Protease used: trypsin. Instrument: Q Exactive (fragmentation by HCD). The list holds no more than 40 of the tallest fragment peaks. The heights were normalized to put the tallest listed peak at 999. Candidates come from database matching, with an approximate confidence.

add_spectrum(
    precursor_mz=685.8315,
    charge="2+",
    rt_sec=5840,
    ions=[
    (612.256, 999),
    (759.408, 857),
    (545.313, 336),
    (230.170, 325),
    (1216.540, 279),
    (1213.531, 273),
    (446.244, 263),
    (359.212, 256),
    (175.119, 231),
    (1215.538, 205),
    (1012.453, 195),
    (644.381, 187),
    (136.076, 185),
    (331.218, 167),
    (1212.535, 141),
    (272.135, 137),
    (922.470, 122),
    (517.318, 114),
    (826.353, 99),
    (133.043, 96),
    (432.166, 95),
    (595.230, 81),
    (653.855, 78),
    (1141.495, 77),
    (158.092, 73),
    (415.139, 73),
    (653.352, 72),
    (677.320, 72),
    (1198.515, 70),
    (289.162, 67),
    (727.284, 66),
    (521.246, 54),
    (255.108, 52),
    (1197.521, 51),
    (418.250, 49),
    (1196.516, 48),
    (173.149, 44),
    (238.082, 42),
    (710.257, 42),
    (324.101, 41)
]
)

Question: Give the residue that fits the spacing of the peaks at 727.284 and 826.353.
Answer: A difference of 99.069 is observed; it matches valine (V), residue mass 99.068.

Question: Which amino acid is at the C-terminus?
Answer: Arginine, symbol R.

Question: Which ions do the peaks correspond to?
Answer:
  175.119 y1 +R
  289.162 y2 +N
  612.256 y4 +YC[+57.0215]
  727.284 y5 +D
  826.353 y6 +V
  1012.453 y8 +SV
  359.212 b1 +[+229.1629]-E
  446.244 b2 +S
  545.313 b3 +V
  644.381 b4 +V
  759.408 b5 +D
  922.470 b6 +Y
  158.092 y1-NH3
  272.135 y2-NH3
  432.166 y3-NH3
  595.230 y4-NH3
  710.257 y5-NH3
  331.218 a1
  418.250 a2
  517.318 a3
  677.320 precursor-NH3 2+
  324.101 internal YC[+57.0215]
  133.043 Imm-C(cam)
  136.076 Imm-Y
  230.170 tag ion

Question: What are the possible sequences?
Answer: [+229.1629]-ESVVDYC[+57.0215]NR 0.99

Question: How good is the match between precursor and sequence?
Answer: The calculated m/z equals 685.8322; accordingly, the error equals -1.1 ppm.

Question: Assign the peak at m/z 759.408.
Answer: Assignment for m/z 759.408: b5, i.e. the first 5 residues (ESVVD), charge 1+.

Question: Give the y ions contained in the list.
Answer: y1, y2, y4, y5, y6 and y8.